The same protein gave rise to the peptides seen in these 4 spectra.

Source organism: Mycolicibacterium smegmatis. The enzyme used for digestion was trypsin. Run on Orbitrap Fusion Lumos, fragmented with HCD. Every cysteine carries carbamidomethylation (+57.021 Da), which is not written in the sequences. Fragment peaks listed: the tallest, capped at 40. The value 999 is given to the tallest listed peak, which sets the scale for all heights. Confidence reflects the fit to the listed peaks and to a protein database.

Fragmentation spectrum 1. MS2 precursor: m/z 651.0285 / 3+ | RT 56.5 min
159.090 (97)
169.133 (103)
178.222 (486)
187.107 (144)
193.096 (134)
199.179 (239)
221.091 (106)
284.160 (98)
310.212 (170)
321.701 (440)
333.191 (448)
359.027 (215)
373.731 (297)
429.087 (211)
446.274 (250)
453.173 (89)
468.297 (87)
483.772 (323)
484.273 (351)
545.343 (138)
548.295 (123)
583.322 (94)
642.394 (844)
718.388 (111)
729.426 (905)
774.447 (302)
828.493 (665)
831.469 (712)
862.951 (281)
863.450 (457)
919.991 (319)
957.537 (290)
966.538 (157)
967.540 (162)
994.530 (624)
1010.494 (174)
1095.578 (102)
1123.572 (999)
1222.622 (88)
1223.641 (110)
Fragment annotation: 333.191 [y2+ +WK], 446.274 [y3+ +L], 545.343 [y4+ +V], 642.394 [y5+ +P], 321.701 [y5++], 729.426 [y6+ +S], 828.493 [y7+ +V], 957.537 [y8+ +E], 862.951 [y14++], 774.447 [b6+], 831.469 [b7+ +G], 994.530 [b8+ +Y], 1123.572 [b9+ +E], 718.388 [y12-H2O++], 199.179 [a2+], 966.538 [a8+], 1095.578 [a9+], 187.107 [int VS], 193.096 [int YG-CO], 221.091 [int YG], 284.160 [int VSP], 310.212 [int PVL], 159.090 [Imm-W], 863.450 [y14++ 13C], 967.540 [a8+ 13C]
Putative peptide: ILDRLYGYEVSPVLWK
Certainty: almost certain

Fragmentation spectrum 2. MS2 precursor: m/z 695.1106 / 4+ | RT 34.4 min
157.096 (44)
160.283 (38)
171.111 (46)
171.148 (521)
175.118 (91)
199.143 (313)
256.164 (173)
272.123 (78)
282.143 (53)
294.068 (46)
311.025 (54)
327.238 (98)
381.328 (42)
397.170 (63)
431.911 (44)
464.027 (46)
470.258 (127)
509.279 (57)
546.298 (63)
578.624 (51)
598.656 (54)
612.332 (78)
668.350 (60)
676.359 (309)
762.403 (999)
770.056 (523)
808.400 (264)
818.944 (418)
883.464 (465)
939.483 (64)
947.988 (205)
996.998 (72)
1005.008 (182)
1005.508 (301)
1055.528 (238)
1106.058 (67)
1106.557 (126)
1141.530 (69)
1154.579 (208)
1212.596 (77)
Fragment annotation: 175.118 [y1+ +R], 612.332 [y10++], 676.359 [y11++ +Q], 762.403 [y13++ +TA], 818.944 [y14++ +I], 546.298 [y14+++], 947.988 [y16++ +EE], 1005.008 [y17++ +N], 1055.528 [y18++ +T], 1106.058 [y19++ +T], 1154.579 [y20++ +P], 770.056 [y20+++], 808.400 [y21+++ +D], 199.143 [b2+ +VV], 256.164 [b3+ +G], 470.258 [b5+ +VD], 668.350 [b7+ +PT], 1141.530 [b11+], 171.148 [a2+], 157.096 [int VG], 272.123 [int GVD], 1005.508 [y17++ 13C], 1106.557 [y19++ 13C]
Putative peptide: VVGVDPTTNEEITAQNGRYGPYLKR
Certainty: almost certain

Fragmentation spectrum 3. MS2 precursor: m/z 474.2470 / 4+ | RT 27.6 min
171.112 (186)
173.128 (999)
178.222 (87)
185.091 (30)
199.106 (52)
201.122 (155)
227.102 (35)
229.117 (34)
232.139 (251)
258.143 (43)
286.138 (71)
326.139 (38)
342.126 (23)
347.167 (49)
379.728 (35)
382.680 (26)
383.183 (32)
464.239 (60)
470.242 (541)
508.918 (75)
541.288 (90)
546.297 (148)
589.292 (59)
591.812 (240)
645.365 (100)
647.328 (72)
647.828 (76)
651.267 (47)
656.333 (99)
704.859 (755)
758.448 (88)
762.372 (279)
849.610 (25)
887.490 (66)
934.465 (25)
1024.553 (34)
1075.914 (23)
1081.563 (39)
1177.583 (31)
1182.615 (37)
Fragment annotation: 232.139 [y2+ +GR], 347.167 [y3+ +D], 546.297 [y5+ +AK], 645.365 [y6+ +V], 758.448 [y7+ +I], 379.728 [y7++], 887.490 [y8+ +E], 1024.553 [y9+ +H], 1081.563 [y10+ +G], 541.288 [y10++], 1182.615 [y11+ +T], 591.812 [y11++], 656.333 [y12++ +E], 704.859 [y13++ +P], 470.242 [y13+++], 762.372 [y14++ +D], 201.122 [b2+ +SL], 258.143 [b3+ +G], 647.328 [y12-H2O++], 173.128 [a2+], 171.112 [int LG], 199.106 [int PE-CO], 227.102 [int PE], 229.117 [int ID], 286.138 [int GID], 342.126 [int DPE], 651.267 [int PETGHE], 647.828 [y12-H2O++ 13C]
Putative peptide: SLGIDPETGHEIVAKDGR
Certainty: almost certain

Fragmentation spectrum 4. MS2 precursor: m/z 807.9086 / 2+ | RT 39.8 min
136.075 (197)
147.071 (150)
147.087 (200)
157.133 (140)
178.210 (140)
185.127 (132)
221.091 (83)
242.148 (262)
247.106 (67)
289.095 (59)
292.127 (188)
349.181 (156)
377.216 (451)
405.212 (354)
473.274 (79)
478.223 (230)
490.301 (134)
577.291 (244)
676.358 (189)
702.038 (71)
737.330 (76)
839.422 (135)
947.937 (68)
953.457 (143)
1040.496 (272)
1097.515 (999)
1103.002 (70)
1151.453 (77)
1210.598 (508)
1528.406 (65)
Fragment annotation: 349.181 [y3+ +SSR], 478.223 [y4+ +E], 577.291 [y5+ +V], 676.358 [y6+ +V], 839.422 [y7+ +Y], 953.457 [y8+ +N], 1040.496 [y9+ +S], 1097.515 [y10+ +G], 1210.598 [y11+ +L], 185.127 [b2+ +IA], 242.148 [b3+ +G], 405.212 [b4+ +Y], 157.133 [a2+], 377.216 [a4+], 221.091 [int GY], 292.127 [int AGY], 136.075 [Imm-Y]
Putative peptide: IAGYLGSNYVVESSR
Certainty: almost certain

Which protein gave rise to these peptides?
DNA topoisomerase 1 (topA, A0R5D9).

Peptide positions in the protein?
IAGYLGSNYVVESSR (29-43), ILDRLYGYEVSPVLWK (166-181), SLGIDPETGHEIVAKDGR (707-724), VVGVDPTTNEEITAQNGRYGPYLKR (788-812).

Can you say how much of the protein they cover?
They account for 74 of the protein's 936 residues (8%).